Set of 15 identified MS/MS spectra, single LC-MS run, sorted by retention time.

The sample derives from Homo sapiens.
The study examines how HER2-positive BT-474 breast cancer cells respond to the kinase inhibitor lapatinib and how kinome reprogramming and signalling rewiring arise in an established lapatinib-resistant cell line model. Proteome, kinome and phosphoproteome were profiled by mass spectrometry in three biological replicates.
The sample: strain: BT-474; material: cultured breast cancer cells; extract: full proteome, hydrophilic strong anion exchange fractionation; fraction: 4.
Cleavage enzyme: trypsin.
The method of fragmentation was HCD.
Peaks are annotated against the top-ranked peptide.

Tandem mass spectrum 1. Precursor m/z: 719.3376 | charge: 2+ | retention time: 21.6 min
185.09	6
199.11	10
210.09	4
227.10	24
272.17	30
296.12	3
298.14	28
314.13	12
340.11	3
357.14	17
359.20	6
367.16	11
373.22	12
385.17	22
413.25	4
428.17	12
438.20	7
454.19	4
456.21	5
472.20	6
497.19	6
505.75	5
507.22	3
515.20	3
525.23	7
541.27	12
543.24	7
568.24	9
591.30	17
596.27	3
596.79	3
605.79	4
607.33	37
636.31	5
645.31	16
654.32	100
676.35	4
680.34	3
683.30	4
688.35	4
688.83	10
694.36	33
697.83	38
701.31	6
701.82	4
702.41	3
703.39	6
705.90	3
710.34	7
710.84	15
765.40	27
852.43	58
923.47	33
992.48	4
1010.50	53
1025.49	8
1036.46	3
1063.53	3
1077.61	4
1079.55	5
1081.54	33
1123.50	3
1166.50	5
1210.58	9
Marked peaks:
| m/z | ion |
|---|---|
| 272.17 | y2 +PR |
| 373.22 | y3 +T |
| 607.33 | y5 +PH |
| 694.36 | y6 +S |
| 765.40 | y7 +A |
| 852.43 | y8 +S |
| 923.47 | y9 +A |
| 1010.50 | y10 +S |
| 505.75 | y10++ |
| 1081.54 | y11 +A |
| 541.27 | y11++ |
| 1210.58 | y12 +E |
| 605.79 | y12++ |
| 654.32 | y13++ +P |
| 357.14 | b3 +[Carbamyl]-SPE |
| 428.17 | b4 +A |
| 1166.50 | b12 |
| 676.35 | y6-H2O |
| 992.48 | y10-H2O |
| 1063.53 | y11-H2O |
| 596.79 | y12-H2O++ |
| 645.31 | y13-H2O++ |
| 210.09 | b2-H2O |
| 497.19 | b5-H2O |
| 568.24 | b6-H2O |
| 710.34 | parent-H2O++ |
| 185.09 | SP internal |
| 199.11 | TP internal |
| 227.10 | PE internal |
| 298.14 | PEA internal |
| 385.17 | PEAS internal |
| 456.21 | PEASA internal |
| 543.24 | PEASAS internal |
Leading candidate: [Carbamyl]-SPEASASASPHTPR [99%]
Calculated mass: 1436.6644 Da
Bond coverage: 11 of 13
Residues whose order the peaks leave open: P10-H11, P13-R14

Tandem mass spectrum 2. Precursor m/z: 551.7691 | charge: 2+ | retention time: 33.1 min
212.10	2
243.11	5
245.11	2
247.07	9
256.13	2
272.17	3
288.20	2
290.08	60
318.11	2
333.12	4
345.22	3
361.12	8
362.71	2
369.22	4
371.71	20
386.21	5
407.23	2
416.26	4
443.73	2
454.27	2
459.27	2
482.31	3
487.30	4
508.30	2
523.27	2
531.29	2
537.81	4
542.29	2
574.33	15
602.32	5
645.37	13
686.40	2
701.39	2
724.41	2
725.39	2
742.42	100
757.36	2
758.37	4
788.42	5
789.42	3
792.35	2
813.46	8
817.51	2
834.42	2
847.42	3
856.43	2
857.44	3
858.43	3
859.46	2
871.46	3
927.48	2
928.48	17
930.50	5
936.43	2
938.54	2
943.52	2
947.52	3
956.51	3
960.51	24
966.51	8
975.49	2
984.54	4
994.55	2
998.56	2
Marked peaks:
| m/z | ion |
|---|---|
| 345.22 | y3 +AVR |
| 416.26 | y4 +A |
| 487.30 | y5 +A |
| 574.33 | y6 +S |
| 645.37 | y7 +A |
| 742.42 | y8 +P |
| 371.71 | y8++ |
| 813.46 | y9 +A |
| 407.23 | y9++ |
| 928.48 | y10 +D |
| 290.08 | b2 +[Carbamyl]-MD |
| 361.12 | b3 +A |
| 724.41 | y8-H2O |
| 725.39 | y8-NH3 |
| 362.71 | y8-H2O++ |
| 333.12 | a3 |
| 256.13 | PAS internal |
Leading candidate: [Carbamyl]-MDAPASAAAVR [99%]
Calculated mass: 1101.5237 Da
Bond coverage: 8 of 10
Residues whose order the peaks leave open: A9-R11

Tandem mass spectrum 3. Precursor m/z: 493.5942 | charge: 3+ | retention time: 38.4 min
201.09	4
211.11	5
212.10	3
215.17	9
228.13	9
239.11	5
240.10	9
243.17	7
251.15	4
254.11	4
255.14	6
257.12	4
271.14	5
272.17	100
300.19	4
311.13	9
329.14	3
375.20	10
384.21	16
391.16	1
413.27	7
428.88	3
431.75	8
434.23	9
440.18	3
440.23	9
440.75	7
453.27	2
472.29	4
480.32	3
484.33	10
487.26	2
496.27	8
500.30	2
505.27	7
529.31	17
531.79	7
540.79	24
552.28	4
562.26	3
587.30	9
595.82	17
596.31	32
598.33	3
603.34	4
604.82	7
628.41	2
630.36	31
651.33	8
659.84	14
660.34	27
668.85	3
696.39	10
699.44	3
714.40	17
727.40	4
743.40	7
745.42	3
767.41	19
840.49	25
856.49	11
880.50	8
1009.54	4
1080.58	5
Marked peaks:
| m/z | ion |
|---|---|
| 272.17 | y2 +PR |
| 472.29 | y4 +SL |
| 529.31 | y5 +G |
| 630.36 | y6 +T |
| 767.41 | y7 +H |
| 384.21 | y7++ |
| 880.50 | y8 +L |
| 440.75 | y8++ |
| 1009.54 | y9 +E |
| 505.27 | y9++ |
| 1080.58 | y10 +A |
| 540.79 | y10++ |
| 604.82 | y11++ +Q |
| 668.85 | y12++ +Q |
| 271.14 | b2 +[Carbamyl]-VQ |
| 255.14 | y2-NH3 |
| 228.13 | y4-NH3++ |
| 375.20 | y7-H2O++ |
| 431.75 | y8-H2O++ |
| 496.27 | y9-H2O++ |
| 531.79 | y10-H2O++ |
| 595.82 | y11-H2O++ |
| 596.31 | y11-NH3++ |
| 659.84 | y12-H2O++ |
| 660.34 | y12-NH3++ |
| 254.11 | b2-NH3 |
| 201.09 | AE internal |
| 239.11 | HT internal |
| 251.15 | LH internal |
| 257.12 | QQ internal |
| 311.13 | QAE-H2O internal |
| 329.14 | QAE internal |
Leading candidate: [Carbamyl]-VQQAELHTGSLPR [99%]
Calculated mass: 1477.7637 Da
Bond coverage: 10 of 12
Residues whose order the peaks leave open: S10-L11, P12-R13

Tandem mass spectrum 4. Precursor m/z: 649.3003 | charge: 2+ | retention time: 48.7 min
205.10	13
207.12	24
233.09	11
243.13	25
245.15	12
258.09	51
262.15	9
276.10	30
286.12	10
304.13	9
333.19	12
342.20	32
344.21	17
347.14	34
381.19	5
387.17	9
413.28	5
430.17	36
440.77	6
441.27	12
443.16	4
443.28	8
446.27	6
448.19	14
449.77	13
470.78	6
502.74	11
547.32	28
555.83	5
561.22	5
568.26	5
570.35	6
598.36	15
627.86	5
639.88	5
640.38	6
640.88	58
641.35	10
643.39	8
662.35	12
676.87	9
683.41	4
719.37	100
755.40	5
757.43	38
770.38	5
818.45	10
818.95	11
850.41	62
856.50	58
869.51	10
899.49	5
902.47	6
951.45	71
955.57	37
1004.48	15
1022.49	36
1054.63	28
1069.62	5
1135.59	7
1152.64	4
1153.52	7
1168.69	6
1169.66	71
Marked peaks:
| m/z | ion |
|---|---|
| 262.15 | y2 +SR |
| 333.19 | y3 +A |
| 446.27 | y4 +L |
| 547.32 | y5 +T |
| 662.35 | y6 +D |
| 719.37 | y7 +G |
| 850.41 | y8 +M |
| 951.45 | y9 +T |
| 1022.49 | y10 +A |
| 1153.52 | y11 +M |
| 276.10 | b2 +[Carbamyl]-TM |
| 347.14 | b3 +A |
| 448.19 | b4 +T |
| 1004.48 | y10-H2O |
| 502.74 | y10-H2O++ |
| 568.26 | y11-H2O++ |
| 258.09 | b2-H2O |
| 430.17 | b4-H2O |
| 561.22 | b5-H2O |
| 205.10 | TM-CO internal |
| 233.09 | TM internal |
| 286.12 | MAT-H2O internal |
| 304.13 | MAT internal |
Leading candidate: [Carbamyl]-TMATMGDTLASR [90%]
Calculated mass: 1296.5802 Da
Bond coverage: 10 of 11
Residues whose order the peaks leave open: S11-R12

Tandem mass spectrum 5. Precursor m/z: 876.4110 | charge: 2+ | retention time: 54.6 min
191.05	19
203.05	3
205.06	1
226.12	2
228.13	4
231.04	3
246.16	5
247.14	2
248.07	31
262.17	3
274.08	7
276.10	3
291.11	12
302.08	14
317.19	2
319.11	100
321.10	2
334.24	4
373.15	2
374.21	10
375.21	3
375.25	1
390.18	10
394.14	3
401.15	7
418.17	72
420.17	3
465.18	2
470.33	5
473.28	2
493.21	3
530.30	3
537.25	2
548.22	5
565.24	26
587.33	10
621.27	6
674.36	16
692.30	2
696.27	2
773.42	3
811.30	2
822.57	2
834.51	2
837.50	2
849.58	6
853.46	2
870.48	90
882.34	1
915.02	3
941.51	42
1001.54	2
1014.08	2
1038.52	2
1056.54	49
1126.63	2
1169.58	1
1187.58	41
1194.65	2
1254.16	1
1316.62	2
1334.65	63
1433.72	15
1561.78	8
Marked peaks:
| m/z | ion |
|---|---|
| 246.16 | y2 +AR |
| 317.19 | y3 +A |
| 374.21 | y4 +G |
| 473.28 | y5 +V |
| 530.30 | y6 +G |
| 587.33 | y7 +G |
| 674.36 | y8 +S |
| 773.42 | y9 +V |
| 870.48 | y10 +P |
| 941.51 | y11 +A |
| 1056.54 | y12 +D |
| 1187.58 | y13 +M |
| 1334.65 | y14 +F |
| 1433.72 | y15 +V |
| 1561.78 | y17 +GA |
| 191.05 | b1 +[Carbamyl]-M[Oxidation] |
| 248.07 | b2 +G |
| 319.11 | b3 +A |
| 418.17 | b4 +V |
| 565.24 | b5 +F |
| 811.30 | b7 +MD |
| 882.34 | b8 +A |
| 853.46 | y10-NH3 |
| 1038.52 | y12-H2O |
| 1169.58 | y13-H2O |
| 291.11 | a3 |
| 390.18 | a4 |
| 537.25 | a5 |
| 228.13 | GAV internal |
| 247.14 | VF internal |
| 394.14 | FMD internal |
| 465.18 | FMDA internal |
| 493.21 | VFMD internal |
Leading candidate: [Carbamyl]-M[Oxidation]GAVFMDAPVSGGVGAAR [99%]
Calculated mass: 1750.8131 Da
Bond coverage: 16 of 17
Residues whose order the peaks leave open: A17-R18

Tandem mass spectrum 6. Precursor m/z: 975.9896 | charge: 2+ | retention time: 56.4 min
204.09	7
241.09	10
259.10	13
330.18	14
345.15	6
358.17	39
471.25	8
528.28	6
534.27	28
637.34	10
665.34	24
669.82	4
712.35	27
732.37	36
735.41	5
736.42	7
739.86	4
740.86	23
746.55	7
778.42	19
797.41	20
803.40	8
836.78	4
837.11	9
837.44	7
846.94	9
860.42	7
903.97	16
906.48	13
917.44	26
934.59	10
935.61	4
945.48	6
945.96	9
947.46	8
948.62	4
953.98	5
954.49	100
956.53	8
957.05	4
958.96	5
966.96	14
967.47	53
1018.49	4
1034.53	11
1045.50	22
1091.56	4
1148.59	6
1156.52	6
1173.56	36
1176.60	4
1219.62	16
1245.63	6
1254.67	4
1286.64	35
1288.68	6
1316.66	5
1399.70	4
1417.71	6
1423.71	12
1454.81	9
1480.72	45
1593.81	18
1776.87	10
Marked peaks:
| m/z | ion |
|---|---|
| 534.27 | y4 |
| 732.37 | y6 +PT |
| 803.40 | y7 +A |
| 860.42 | y8 +G |
| 917.44 | y9 +G |
| 1045.50 | y10 +Q |
| 1173.56 | y11 +Q |
| 1286.64 | y12 +L |
| 1423.71 | y13 +H |
| 712.35 | y13++ |
| 1480.72 | y14 +G |
| 740.86 | y14++ |
| 1593.81 | y15 +L |
| 797.41 | y15++ |
| 846.94 | y16++ +V |
| 903.97 | y17++ +N |
| 259.10 | b2 +[Carbamyl]-TN |
| 358.17 | b3 +V |
| 471.25 | b4 +L |
| 528.28 | b5 +G |
| 665.34 | b6 +H |
| 778.42 | b7 +L |
| 906.48 | b8 +Q |
| 1034.53 | b9 +Q |
| 1091.56 | b10 +G |
| 1219.62 | b12 +GA |
| 1316.66 | b13 +P |
| 1417.71 | b14 +T |
| 1776.87 | b17 +PFD |
| 1156.52 | y11-NH3 |
| 241.09 | b2-H2O |
| 1399.70 | b14-H2O |
| 330.18 | a3 |
| 637.34 | a6 |
| 967.47 | parent-NH3++ |
Leading candidate: [Carbamyl]-TNVLGHLQQGGAPTPFDR [99%]
Calculated mass: 1949.9708 Da
Bond coverage: 15 of 17
Residues whose order the peaks leave open: P15-D17

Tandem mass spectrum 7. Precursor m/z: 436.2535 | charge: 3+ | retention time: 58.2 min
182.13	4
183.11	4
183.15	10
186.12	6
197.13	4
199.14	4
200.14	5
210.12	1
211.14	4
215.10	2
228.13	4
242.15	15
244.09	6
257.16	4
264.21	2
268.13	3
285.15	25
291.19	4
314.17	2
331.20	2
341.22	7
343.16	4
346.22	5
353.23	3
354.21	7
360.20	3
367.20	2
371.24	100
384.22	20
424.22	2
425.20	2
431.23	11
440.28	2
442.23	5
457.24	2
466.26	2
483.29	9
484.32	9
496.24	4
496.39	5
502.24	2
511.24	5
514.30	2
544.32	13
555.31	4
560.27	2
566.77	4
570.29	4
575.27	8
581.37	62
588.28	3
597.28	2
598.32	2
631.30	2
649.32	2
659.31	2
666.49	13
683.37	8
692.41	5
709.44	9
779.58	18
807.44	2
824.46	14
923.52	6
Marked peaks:
| m/z | ion |
|---|---|
| 371.24 | y3 +PVR |
| 186.12 | y3++ |
| 484.32 | y4 +L |
| 581.37 | y5 +P |
| 291.19 | y5++ |
| 709.44 | y6 +Q |
| 824.46 | y7 +D |
| 923.52 | y8 +V |
| 285.15 | b2 +[Carbamyl]-LQ |
| 384.22 | b3 +V |
| 483.29 | b4 +V |
| 598.32 | b5 +D |
| 353.23 | y3-H2O |
| 354.21 | y3-NH3 |
| 692.41 | y6-NH3 |
| 807.44 | y7-NH3 |
| 268.13 | b2-NH3 |
| 367.20 | b3-NH3 |
| 466.26 | b4-NH3 |
| 257.16 | a2 |
| 183.15 | PL-CO internal |
| 197.13 | PV internal |
| 199.14 | VV internal |
| 200.14 | QV-CO internal |
| 211.14 | PL internal |
| 215.10 | VD internal |
| 228.13 | QV internal |
| 244.09 | DQ internal |
| 314.17 | VVD internal |
| 343.16 | VDQ internal |
| 442.23 | QVVD internal |
Leading candidate: [Carbamyl]-LQVVDQPLPVR [99%]
Calculated mass: 1305.7405 Da
Bond coverage: 7 of 10
Residues whose order the peaks leave open: L1-Q2, P9-R11

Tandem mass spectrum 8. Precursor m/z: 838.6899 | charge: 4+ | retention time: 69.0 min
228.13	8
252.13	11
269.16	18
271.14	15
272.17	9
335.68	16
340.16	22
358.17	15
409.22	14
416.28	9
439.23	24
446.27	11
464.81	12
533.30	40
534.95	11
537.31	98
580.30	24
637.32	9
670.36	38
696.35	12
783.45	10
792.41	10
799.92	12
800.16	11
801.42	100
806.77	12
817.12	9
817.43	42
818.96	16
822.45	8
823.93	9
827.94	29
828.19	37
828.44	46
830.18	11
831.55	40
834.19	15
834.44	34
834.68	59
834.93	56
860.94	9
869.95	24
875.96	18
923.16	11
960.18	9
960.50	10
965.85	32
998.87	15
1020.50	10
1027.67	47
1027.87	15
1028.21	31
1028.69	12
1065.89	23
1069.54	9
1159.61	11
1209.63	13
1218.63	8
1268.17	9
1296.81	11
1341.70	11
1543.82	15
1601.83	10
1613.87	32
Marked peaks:
| m/z | ion |
|---|---|
| 446.27 | y4 |
| 533.30 | y5 +S |
| 670.36 | y6 +H |
| 335.68 | y6++ |
| 817.43 | y7 +F |
| 409.22 | y7++ |
| 696.35 | y13++ |
| 1601.83 | y15 +PI |
| 801.42 | y15++ |
| 869.95 | y16++ +H |
| 580.30 | y16+++ |
| 923.16 | y25+++ |
| 965.85 | y26+++ +Q |
| 998.87 | y27+++ +V |
| 1027.87 | y28+++ +S |
| 1065.89 | y29+++ +N |
| 271.14 | b2 +[Carbamyl]-LN |
| 358.17 | b3 +S |
| 1613.87 | b14 |
| 875.96 | b15++ +H |
| 1218.63 | b22++ |
| 1268.17 | b23++ +V |
| 1341.70 | b24++ +F |
| 792.41 | y15-H2O++ |
| 860.94 | y16-H2O++ |
| 340.16 | b3-H2O |
| 439.23 | b4-H2O |
| 1209.63 | b22-H2O++ |
| 834.19 | parent-H2O++++ |
| 834.44 | parent-NH3++++ |
| 228.13 | VQ internal |
| 834.68 | parent-NH3++++ M+1 |
| 834.93 | parent-NH3++++ M+2 |
| 1028.21 | y28+++ M+1 |
Leading candidate: [Carbamyl]-LNSVQSSERPLFLVHPIEGSTTVFHSLASR [90%]
Calculated mass: 3350.7371 Da
Bond coverage: 13 of 29
Residues whose order the peaks leave open: S6-V14, P16-I17, E18-T22, L27-R30

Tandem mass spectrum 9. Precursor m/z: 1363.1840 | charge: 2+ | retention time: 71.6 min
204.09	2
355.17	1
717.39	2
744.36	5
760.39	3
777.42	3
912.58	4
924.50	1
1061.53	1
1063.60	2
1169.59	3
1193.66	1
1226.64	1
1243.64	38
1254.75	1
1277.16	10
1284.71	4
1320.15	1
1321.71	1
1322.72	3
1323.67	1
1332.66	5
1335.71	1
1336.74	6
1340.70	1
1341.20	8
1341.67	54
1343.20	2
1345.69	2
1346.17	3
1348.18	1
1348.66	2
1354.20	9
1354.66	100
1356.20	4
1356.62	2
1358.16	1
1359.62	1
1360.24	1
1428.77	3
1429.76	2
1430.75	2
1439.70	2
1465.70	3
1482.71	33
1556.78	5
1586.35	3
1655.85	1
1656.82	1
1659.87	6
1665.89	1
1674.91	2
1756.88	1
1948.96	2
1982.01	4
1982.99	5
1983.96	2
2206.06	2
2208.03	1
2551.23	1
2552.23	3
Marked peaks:
| m/z | ion |
|---|---|
| 777.42 | y7 |
| 924.50 | y8 +F |
| 1243.64 | y11 +FAT |
| 1556.78 | y14 +PTD |
| 1655.85 | y15 +V |
| 1756.88 | y16 +T |
| 1982.01 | y19 +PGA |
| 1226.64 | y23++ |
| 1277.16 | y24++ +T |
| 744.36 | b6 |
| 1169.59 | b11 |
| 1482.71 | b14 +PTD |
| 1948.96 | b18 |
| 2551.23 | b24 |
| 760.39 | y7-NH3 |
| 1341.67 | y12-NH3 |
| 355.17 | b3-H2O |
| 1465.70 | b14-NH3 |
| 1354.20 | parent-H2O++ |
| 1354.66 | parent-NH3++ |
| 2552.23 | b24 M+1 |
Leading candidate: [Carbamyl]-ETVSQRPGATVPTDFATFPSSAFLR [90%]
Calculated mass: 2724.3507 Da
Bond coverage: 10 of 24
Residues whose order the peaks leave open: V3-R6, P7-A9, P12-D14, F15-T17, P19-L24

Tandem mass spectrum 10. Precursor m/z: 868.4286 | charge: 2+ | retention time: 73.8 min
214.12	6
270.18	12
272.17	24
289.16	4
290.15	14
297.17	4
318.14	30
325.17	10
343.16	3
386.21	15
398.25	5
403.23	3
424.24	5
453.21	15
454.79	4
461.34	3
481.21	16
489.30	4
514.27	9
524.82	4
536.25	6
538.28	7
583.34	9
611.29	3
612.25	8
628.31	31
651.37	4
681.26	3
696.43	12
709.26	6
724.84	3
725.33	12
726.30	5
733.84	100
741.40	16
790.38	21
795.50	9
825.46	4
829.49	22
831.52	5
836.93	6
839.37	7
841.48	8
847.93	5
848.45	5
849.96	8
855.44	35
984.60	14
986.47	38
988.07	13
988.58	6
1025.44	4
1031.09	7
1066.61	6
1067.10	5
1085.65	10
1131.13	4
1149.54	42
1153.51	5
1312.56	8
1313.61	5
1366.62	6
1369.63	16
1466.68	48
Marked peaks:
| m/z | ion |
|---|---|
| 272.17 | y2 +PR |
| 386.21 | y3 +N |
| 514.27 | y4 +Q |
| 628.31 | y5 +N |
| 741.40 | y6 +L |
| 855.44 | y7 +N |
| 1149.54 | y9 +YM |
| 1369.63 | y11 +GY |
| 1466.68 | y12 +P |
| 733.84 | y12++ |
| 790.38 | y13++ +L |
| 270.18 | b2 +[Carbamyl]-LL |
| 611.29 | y5-NH3 |
| 725.33 | y12-NH3++ |
| 318.14 | PGY internal |
| 481.21 | PGYY internal |
| 612.25 | PGYYM internal |
Leading candidate: [Carbamyl]-LLPGYYMNLNQNPR [99%]
Calculated mass: 1734.8512 Da
Bond coverage: 10 of 13
Residues whose order the peaks leave open: G4-Y5, Y6-M7, P13-R14

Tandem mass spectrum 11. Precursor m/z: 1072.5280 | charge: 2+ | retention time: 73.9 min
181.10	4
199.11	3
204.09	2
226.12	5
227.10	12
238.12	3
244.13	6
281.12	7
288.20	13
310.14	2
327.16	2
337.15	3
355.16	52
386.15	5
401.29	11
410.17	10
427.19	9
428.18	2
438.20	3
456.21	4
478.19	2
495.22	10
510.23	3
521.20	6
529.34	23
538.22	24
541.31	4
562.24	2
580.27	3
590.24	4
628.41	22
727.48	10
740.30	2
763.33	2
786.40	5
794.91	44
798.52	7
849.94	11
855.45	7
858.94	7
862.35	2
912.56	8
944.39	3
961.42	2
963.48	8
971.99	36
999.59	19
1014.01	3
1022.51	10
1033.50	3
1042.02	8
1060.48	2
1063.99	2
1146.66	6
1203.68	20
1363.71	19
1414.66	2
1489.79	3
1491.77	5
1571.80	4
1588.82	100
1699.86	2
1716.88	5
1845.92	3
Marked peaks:
| m/z | ion |
|---|---|
| 288.20 | y2 +LR |
| 401.29 | y3 +I |
| 529.34 | y4 +Q |
| 628.41 | y5 +V |
| 727.48 | y6 +V |
| 798.52 | y7 +A |
| 912.56 | y8 +N |
| 999.59 | y9 +S |
| 1146.66 | y10 +F |
| 1203.68 | y11 +G |
| 1363.71 | y12 +C[Carbamidomethyl] |
| 1491.77 | y13 +Q |
| 1588.82 | y14 +P |
| 794.91 | y14++ |
| 1716.88 | y15 +Q |
| 858.94 | y15++ |
| 1845.92 | y16 +E |
| 971.99 | y17++ +P |
| 1022.51 | y18++ +T |
| 428.18 | b4 |
| 1571.80 | y14-NH3 |
| 786.40 | y14-NH3++ |
| 1699.86 | y15-NH3 |
| 849.94 | y15-H2O++ |
| 963.48 | y17-NH3++ |
| 281.12 | b3-H2O |
| 410.17 | b4-H2O |
| 538.22 | b5-H2O |
| 763.33 | b7-H2O |
| 181.10 | TP-H2O internal |
| 199.11 | TP internal |
| 226.12 | QP internal |
| 227.10 | PE internal |
| 337.15 | PEQ-H2O internal |
| 355.16 | PEQ internal |
| 386.15 | PQC[Carbamidomethyl] internal |
| 456.21 | TPEQ internal |
| 580.27 | PEQPQ internal |
| 590.24 | PQC[Carbamidomethyl]GF internal |
| 740.30 | PEQPQC[Carbamidomethyl] internal |
Leading candidate: [Carbamyl]-GTPEQPQC[Carbamidomethyl]GFSNAVVQILR [99%]
Calculated mass: 2143.0480 Da
Bond coverage: 17 of 18
Residues whose order the peaks leave open: L18-R19

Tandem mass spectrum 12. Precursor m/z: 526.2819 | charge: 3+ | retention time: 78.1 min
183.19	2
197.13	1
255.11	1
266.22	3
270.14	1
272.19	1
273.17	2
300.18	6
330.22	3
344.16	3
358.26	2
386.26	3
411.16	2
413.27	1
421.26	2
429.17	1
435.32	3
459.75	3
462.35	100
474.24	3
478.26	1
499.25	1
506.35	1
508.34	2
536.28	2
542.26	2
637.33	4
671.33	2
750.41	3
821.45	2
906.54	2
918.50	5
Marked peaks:
| m/z | ion |
|---|---|
| 421.26 | y3 +FVR |
| 536.28 | y4 +D |
| 637.33 | y5 +T |
| 750.41 | y6 +L |
| 821.45 | y7 +A |
| 918.50 | y8 +P |
| 459.75 | y8++ |
| 478.26 | y13+++ |
| 255.11 | b2-H2O |
| 429.17 | b4-H2O |
| 542.26 | b5-H2O |
Leading candidate: [Carbamyl]-TQSSLVPALTDFVR [90%]
Calculated mass: 1575.8257 Da
Bond coverage: 7 of 13
Residues whose order the peaks leave open: Q2-V6, F12-R14

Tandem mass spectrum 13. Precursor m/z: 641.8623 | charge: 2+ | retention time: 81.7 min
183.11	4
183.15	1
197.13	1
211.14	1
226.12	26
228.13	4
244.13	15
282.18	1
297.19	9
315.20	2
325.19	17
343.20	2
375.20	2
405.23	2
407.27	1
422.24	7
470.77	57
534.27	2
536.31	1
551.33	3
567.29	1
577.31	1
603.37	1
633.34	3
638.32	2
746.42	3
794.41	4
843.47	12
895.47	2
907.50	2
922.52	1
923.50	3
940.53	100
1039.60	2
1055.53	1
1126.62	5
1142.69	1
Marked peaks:
| m/z | ion |
|---|---|
| 405.23 | y3 +VMR |
| 534.27 | y4 +E |
| 633.34 | y5 +V |
| 746.42 | y6 +L |
| 843.47 | y7 +P |
| 422.24 | y7++ |
| 940.53 | y8 +P |
| 470.77 | y8++ |
| 1039.60 | y9 +V |
| 1126.62 | y10 +S |
| 244.13 | b2 +[Carbamyl]-LS |
| 343.20 | b3 +V |
| 922.52 | y8-H2O |
| 923.50 | y8-NH3 |
| 226.12 | b2-H2O |
| 325.19 | b3-H2O |
| 315.20 | a3 |
| 183.15 | PL-CO internal |
| 197.13 | VP internal |
| 211.14 | PL internal |
| 407.27 | VPPL internal |
| 536.31 | PPLVE internal |
Leading candidate: [Carbamyl]-LSVPPLVEVMR [99%]
Calculated mass: 1281.7115 Da
Bond coverage: 8 of 10
Residues whose order the peaks leave open: V9-R11

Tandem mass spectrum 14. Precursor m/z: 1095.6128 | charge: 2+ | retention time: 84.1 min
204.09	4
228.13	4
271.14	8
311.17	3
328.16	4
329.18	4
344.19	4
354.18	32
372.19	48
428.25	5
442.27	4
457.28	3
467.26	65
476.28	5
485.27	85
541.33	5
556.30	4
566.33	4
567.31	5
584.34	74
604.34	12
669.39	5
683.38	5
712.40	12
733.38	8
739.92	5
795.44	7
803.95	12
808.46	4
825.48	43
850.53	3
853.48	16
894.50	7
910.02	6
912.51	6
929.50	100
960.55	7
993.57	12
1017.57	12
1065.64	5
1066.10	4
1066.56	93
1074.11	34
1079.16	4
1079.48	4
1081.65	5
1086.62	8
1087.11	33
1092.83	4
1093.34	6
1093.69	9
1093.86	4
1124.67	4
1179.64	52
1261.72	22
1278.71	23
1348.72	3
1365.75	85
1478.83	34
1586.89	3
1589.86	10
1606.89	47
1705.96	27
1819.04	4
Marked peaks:
| m/z | ion |
|---|---|
| 476.28 | y4 |
| 604.34 | y5 +Q |
| 733.38 | y6 +E |
| 929.50 | y8 +PV |
| 1066.56 | y9 +H |
| 1179.64 | y10 +I |
| 1278.71 | y11 +V |
| 1365.75 | y12 +S |
| 683.38 | y12++ |
| 1478.83 | y13 +I |
| 739.92 | y13++ |
| 1606.89 | y14 +Q |
| 803.95 | y14++ |
| 1705.96 | y15 +V |
| 853.48 | y15++ |
| 1819.04 | y16 +L |
| 910.02 | y16++ |
| 960.55 | y17++ +T |
| 1017.57 | y18++ +N |
| 271.14 | b2 +[Carbamyl]-LN |
| 372.19 | b3 +T |
| 485.27 | b4 +L |
| 584.34 | b5 +V |
| 712.40 | b6 +Q |
| 825.48 | b7 +I |
| 912.51 | b8 +S |
| 1124.67 | b10 +VI |
| 1261.72 | b11 +H |
| 1586.89 | b14 +PVE |
| 1348.72 | y12-NH3 |
| 1589.86 | y14-NH3 |
| 795.44 | y14-NH3++ |
| 354.18 | b3-H2O |
| 467.26 | b4-H2O |
| 566.33 | b5-H2O |
| 567.31 | b5-NH3 |
| 808.46 | b7-NH3 |
| 894.50 | b8-H2O |
| 993.57 | b9-H2O |
| 344.19 | a3 |
| 457.28 | a4 |
| 1087.11 | parent-NH3++ |
| 228.13 | VQ internal |
| 311.17 | NTL-H2O internal |
| 329.18 | NTL internal |
| 428.25 | NTLV internal |
| 442.27 | TLVQ internal |
Leading candidate: [Carbamyl]-LNTLVQISVIHPVEQSLTR [99%]
Calculated mass: 2189.2168 Da
Bond coverage: 14 of 18
Residues whose order the peaks leave open: P12-V13, S16-R19

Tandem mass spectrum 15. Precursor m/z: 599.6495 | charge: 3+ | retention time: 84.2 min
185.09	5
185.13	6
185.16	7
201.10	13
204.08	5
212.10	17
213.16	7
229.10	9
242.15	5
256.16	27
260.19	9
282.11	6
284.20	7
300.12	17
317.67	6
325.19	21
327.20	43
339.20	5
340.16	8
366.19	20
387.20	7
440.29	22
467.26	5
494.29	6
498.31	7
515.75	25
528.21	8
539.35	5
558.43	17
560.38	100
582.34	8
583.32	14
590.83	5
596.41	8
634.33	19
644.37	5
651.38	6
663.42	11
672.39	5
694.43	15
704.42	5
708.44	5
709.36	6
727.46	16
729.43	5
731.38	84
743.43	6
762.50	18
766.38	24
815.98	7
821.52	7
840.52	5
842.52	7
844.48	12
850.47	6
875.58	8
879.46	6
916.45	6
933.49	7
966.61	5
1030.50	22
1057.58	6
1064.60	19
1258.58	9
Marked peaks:
| m/z | ion |
|---|---|
| 634.33 | y5 |
| 317.67 | y5++ |
| 731.38 | y6 +P |
| 366.19 | y6++ |
| 1030.50 | y9 +PSD |
| 515.75 | y9++ |
| 1258.58 | y11 +PM |
| 256.16 | b2 +[Carbamyl]-LV |
| 327.20 | b3 +A |
| 440.29 | b4 +L |
| 539.35 | b5 +V |
| 282.11 | PSD-H2O internal |
| 284.20 | VAL internal |
| 300.12 | PSD internal |
| 528.21 | PMPSD internal |
Leading candidate: [Carbamyl]-LVALVPMPSDPPFNTR [90%]
Calculated mass: 1795.9291 Da
Bond coverage: 7 of 15
Residues whose order the peaks leave open: L1-V2, P6-M7, P8-D10, P12-R16